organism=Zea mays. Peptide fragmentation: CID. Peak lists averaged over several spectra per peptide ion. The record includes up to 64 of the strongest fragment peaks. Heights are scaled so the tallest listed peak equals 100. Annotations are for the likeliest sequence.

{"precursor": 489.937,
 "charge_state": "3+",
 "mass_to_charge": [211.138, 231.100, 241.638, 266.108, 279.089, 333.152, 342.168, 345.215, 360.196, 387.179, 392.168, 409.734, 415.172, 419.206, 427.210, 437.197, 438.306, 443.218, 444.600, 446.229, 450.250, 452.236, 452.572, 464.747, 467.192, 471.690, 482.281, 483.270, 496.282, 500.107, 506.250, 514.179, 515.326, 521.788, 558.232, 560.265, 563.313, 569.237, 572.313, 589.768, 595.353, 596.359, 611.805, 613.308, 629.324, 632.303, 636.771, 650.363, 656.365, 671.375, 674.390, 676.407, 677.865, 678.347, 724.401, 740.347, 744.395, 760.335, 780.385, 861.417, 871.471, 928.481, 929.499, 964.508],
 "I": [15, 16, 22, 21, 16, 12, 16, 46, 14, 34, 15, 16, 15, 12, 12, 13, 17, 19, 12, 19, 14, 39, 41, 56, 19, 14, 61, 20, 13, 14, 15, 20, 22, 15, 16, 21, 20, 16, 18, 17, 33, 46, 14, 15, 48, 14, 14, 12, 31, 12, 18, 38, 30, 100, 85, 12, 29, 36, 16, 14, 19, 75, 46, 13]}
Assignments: 345.215 -> y3 +GLR, 482.281 -> y4 +H, 241.638 -> y4++, 595.353 -> y5 +L, 724.401 -> y6 +E, 871.471 -> y7 +F, 928.481 -> y8 +G, 464.747 -> y8++, 629.324 -> y11++ +DTL, 677.865 -> y12++ +P, 452.236 -> y12+++, 211.138 -> b2 +LP, 427.210 -> b4 +DT, 744.395 -> b7 +LGF, 563.313 -> y10-NH3++, 387.179 -> int. DTLG, 452.572 -> y12+++ iso1, 929.499 -> y8 iso1
Candidates:
- LPDTLGFELHGLR (prob. 0.99)
PTMs: none; Elemental formula: C67H106N18O19; Intensity explained: 44%; Bonds covered: 9 of 12; Residues whose order the peaks leave open: D3-T4, G11-R13